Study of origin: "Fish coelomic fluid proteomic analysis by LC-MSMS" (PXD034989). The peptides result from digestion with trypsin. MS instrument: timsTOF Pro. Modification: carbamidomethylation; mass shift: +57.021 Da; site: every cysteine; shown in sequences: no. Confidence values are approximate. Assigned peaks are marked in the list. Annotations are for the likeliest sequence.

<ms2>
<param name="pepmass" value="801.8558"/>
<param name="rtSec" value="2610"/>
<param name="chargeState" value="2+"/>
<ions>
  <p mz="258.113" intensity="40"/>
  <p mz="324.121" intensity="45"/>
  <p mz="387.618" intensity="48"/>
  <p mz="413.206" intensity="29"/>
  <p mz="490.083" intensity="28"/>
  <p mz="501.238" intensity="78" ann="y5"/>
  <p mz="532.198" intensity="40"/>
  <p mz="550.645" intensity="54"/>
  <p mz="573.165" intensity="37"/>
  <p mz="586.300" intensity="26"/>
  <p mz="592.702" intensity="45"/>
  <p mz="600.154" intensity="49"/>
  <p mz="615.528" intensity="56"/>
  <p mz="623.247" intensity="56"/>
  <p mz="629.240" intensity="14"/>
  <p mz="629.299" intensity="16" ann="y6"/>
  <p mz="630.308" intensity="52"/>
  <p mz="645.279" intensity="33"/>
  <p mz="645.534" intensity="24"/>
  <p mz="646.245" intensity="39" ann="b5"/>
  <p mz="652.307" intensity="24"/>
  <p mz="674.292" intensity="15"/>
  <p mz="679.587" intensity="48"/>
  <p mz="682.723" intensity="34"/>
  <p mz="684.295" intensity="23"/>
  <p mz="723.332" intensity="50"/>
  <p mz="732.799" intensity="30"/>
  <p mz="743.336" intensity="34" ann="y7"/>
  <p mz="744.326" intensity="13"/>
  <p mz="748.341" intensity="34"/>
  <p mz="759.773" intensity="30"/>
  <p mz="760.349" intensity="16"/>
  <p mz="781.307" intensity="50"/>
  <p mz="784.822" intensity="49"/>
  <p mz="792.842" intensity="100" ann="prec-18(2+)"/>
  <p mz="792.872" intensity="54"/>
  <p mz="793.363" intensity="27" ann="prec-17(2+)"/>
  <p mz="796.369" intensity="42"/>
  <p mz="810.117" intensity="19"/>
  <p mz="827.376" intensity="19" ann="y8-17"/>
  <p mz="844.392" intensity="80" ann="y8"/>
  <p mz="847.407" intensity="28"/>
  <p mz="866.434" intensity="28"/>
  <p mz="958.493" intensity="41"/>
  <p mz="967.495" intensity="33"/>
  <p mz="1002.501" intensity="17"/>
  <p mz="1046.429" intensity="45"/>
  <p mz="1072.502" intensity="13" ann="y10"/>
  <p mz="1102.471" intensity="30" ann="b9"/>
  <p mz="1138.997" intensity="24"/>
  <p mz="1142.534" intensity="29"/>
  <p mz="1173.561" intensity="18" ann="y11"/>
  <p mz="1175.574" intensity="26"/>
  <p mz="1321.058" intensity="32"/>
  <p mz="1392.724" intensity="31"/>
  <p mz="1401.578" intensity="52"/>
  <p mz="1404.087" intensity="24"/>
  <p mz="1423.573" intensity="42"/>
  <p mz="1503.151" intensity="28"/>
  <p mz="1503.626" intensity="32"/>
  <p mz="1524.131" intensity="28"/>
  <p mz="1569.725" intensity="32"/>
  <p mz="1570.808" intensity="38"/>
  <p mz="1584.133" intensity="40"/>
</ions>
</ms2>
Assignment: NWETDITNQPDGGR
Probability: 0.99
PTMs: none | Elemental formula: C66H99N21O26 | Calculated monoisotopic mass: 1601.7070 Da | Mass error: -6.2 ppm | Backbone bonds with an ion: 7 of 13 | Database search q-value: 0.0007 | Observed mass: 1601.697 Da | Residues the ladder does not order: N1-E3, P10-R14